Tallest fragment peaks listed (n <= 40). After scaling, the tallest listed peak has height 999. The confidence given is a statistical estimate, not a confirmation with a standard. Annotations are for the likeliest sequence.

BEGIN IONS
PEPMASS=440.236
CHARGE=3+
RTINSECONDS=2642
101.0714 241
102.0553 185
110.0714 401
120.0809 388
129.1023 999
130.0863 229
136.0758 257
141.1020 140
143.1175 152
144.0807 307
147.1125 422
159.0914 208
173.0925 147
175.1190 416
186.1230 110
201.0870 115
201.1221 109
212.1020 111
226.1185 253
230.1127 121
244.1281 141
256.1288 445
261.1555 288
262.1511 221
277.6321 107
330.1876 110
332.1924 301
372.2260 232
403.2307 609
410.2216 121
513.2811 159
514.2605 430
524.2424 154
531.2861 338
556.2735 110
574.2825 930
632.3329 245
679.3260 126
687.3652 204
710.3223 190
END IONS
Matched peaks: 147.11 y1+, 261.16 y2+, 332.19 y3+, 403.23 y4+, 531.29 y5+, 632.33 y6+, 372.23 b3+, 574.28 b5+, 687.37 b6+, 129.10 y1-H2O+, 130.09 y1-NH3+, 244.13 y2-NH3+, 514.26 y5-NH3+, 256.13 b2-NH3+, 556.27 b5-H2O+, 212.10 int(TQ-H2O), 230.11 int(TQ), 101.07 imm. Q
First choice: (cam)-SKVSDLTQAANK
ID confidence: low
Other candidates: SK(cam)VSDLTQAANK - very low

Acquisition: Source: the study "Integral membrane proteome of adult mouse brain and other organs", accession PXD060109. The sample was sourced from Mus musculus. Sample conditions: genotype: wild type; material: bladder; extract: integral membrane fraction (carbonate-extracted); time: adult. The peptides come from proteins digested with trypsin.